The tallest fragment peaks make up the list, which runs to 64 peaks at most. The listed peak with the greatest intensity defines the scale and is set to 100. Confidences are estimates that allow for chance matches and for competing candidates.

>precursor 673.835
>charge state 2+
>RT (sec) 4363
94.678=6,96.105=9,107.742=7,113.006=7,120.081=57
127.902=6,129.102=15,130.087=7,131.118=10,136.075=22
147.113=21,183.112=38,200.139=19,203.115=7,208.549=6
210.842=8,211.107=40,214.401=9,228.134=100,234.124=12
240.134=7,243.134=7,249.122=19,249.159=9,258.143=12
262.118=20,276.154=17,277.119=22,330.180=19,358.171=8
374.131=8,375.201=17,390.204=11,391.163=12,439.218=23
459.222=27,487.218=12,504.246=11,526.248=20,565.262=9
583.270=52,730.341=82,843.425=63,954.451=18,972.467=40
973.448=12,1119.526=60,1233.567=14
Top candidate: LNFELFGSYEK (prob. 0.99)
PTMs: none
Molecular formula: C64H91N13O19
Calculated mass: 1345.6554 Da
Backbone bonds with an ion: 10 of 10
Protein match: Uncharacterized protein (ASPBRDRAFT_193969, A0A1L9UUE7)
Residues: 561-571
Taxon: Aspergillus brasiliensis
Precursor neutral mass: 1345.655 Da
Stretches of unproven order: none
Ion assignments: 120.081 = imm F, 129.102 = y1-H2O, 130.087 = y1-NH3, 136.075 = imm Y, 147.113 = y1, 200.139 = a2, 211.107 = b2-NH3, 228.134 = b2, 234.124 = int. NF-CO, 243.134 = int. EL, 249.122 = int. FE-CO, 258.143 = y2-H2O, 262.118 = int. NF, 276.154 = y2, 277.119 = int. FE, 358.171 = b3-NH3, 375.201 = b3, 390.204 = int. FEL, 391.163 = int. NFE, 439.218 = y3, 487.218 = b4-NH3, 504.246 = b4, 526.248 = y4, 565.262 = y5-H2O, 583.270 = y5, 730.341 = y6, 843.425 = y7, 954.451 = y8-H2O, 972.467 = y8, 1119.526 = y9, 1233.567 = y10

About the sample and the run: This sample is of Aspergillus brasiliensis CBS 101740 origin. Sample details: strain: CBS 101740; material: conidia; treatment: untreated control; dose: 0 J/cm2. The proteins were cleaved with trypsin. Data acquired on Q Exactive HF.